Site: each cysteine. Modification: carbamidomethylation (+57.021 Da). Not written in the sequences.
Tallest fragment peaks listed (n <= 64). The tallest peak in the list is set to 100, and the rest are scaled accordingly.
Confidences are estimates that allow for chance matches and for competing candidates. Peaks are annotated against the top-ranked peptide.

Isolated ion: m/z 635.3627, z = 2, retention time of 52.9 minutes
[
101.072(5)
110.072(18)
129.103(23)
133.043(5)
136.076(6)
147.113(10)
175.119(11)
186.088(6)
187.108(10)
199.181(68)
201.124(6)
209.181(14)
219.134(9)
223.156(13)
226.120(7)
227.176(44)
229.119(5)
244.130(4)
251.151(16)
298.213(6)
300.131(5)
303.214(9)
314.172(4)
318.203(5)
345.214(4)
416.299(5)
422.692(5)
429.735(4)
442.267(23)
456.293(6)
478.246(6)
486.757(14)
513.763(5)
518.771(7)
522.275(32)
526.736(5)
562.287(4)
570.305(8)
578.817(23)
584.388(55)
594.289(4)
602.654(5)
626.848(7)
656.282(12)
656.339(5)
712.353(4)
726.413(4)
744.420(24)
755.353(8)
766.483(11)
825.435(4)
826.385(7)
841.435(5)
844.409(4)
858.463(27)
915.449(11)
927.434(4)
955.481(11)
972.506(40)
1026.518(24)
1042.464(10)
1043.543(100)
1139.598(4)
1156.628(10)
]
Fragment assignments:
y1	147.113
y2	303.214
y3	416.299
y5	584.388
y6	744.420
y7	858.463
y7++	429.735
y8	972.506
y8++	486.757
y9	1043.543
y9++	522.275
y10	1156.628
y10++	578.817
b2	227.176
b3	298.213
y1-H2O	129.103
y7-NH3	841.435
y8-NH3	955.481
y8-NH3++	478.246
y9-NH3	1026.518
y9-NH3++	513.763
y10-NH3	1139.598
y10-NH3++	570.305
a2	199.181
precursor-NH3++	626.848
internal AN	186.088
internal ANN	300.131
immonium C(cam)	133.043
Top hit: ILANNCPALRK
Assignment confidence: 99%
Modifications: only the fixed ones; Calculated monoisotopic mass: 1268.7023 Da; Mass error: +6.7 ppm; Intensity explained: 67%; From protein: Large ribosomal subunit protein eL30 (RPL30, P62888); Protein's organism: Homo sapiens; Neutral mass: 1268.711 Da; Stretches of unproven order: P7-A8

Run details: Organism(s): Homo sapiens. Sample conditions: material: stimulated saliva; extract: LysC and trypsin digest; method: nano-LC C18 reversed phase, Q Exactive HF, top12 DDA HCD. Fragmented using HCD.